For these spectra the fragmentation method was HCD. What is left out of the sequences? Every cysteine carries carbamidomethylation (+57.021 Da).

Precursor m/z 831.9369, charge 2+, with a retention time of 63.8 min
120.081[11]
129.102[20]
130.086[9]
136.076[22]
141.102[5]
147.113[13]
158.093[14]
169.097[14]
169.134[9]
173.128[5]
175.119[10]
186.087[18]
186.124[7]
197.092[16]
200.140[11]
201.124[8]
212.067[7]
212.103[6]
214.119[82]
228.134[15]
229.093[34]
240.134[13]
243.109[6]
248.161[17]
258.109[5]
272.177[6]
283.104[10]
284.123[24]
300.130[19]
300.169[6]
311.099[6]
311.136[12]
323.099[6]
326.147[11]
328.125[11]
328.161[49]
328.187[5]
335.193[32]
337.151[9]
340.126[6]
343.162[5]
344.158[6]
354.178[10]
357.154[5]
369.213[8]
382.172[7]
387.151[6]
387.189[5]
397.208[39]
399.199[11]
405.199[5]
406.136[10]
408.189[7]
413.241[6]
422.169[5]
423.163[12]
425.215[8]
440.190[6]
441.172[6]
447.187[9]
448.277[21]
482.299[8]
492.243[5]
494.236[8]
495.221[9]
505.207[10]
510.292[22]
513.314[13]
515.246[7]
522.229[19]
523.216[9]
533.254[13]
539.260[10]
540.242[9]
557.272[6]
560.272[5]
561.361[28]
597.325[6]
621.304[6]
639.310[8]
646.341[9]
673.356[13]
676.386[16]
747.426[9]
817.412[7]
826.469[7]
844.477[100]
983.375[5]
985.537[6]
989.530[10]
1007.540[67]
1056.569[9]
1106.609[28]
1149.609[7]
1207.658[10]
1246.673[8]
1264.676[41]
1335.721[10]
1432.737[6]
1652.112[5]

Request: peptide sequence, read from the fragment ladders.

Precursor at m/z 831.9369 and 2+, hence neutral mass 1661.859 Da.

y series, C-terminal end first, starting from the mass of water plus a proton (19.018):
y1 147.113: +128.095 = K
y2 248.161: +101.048 = T
y3 335.193: +87.032 = S
y4 448.277: +113.084 = L/I
y5 561.361: +113.084 = L/I
y6 676.386: +115.025 = D
y7 747.426: +71.040 = A
y8 844.477: +97.051 = P
y9 1007.540: +163.063 = Y
y10 1106.609: +99.069 = V
y11 1207.658: +101.049 = T
y12 1264.676: +57.018 = G
y13 1335.721: +71.045 = A
From the final y ion to the whole peptide (MH+): 327.15 = residues left unassigned

Reading from the N-terminal end, the b series starts at a proton (1.007):
b2 214.119: +213.112 = a gap that fits G + R, or N + V (order open)
b3 328.161: +114.042 = N
b4 399.199: +71.038 = A
b6 557.272: +158.073 = a gap that fits A + S, or G + T (order open)

That gives {213.112}NAGTVYPADLLSTK; these steps do not settle the rest. I and L are not distinguished.

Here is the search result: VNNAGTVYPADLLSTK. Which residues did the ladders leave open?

VN accounts for the 213.112 gap (calc. 213.111).
Total: 1661.862 Da calculated, 1661.859 Da from the precursor.

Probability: 0.99
Peak assignments: y1+ (147.113), y2+ (248.161), y3+ (335.193), y4+ (448.277), y5+ (561.361), y6+ (676.386), y7+ (747.426), y8+ (844.477), y9+ (1007.540), y10+ (1106.609), y11+ (1207.658), y12+ (1264.676), y13+ (1335.721), b2+ (214.119), b3+ (328.161), b4+ (399.199), b6+ (557.272), y1-H2O+ (129.102), y1-NH3+ (130.086), y8-H2O+ (826.469), y9-H2O+ (989.530), y12-H2O+ (1246.673), y14-NH3+ (1432.737), b2-NH3+ (197.092), b3-NH3+ (311.136), b4-NH3+ (382.172), b6-H2O+ (539.260), b6-NH3+ (540.242), b7-NH3+ (639.310), a2+ (186.124), a3+ (300.169), int PA-CO (141.102), int NA-CO (158.093), int PA (169.097), int TV-CO (173.128), int NA (186.087), int TV (201.124), int NN (229.093), int NAG (243.109), int PAD (284.123), int NNA (300.130), int NAGT (344.158), int NNAG (357.154), int PADL (397.208), int ADLL (413.241), int YPAD (447.187), int PADLL (510.292), int PADLLS (597.325), immonium Y (136.076)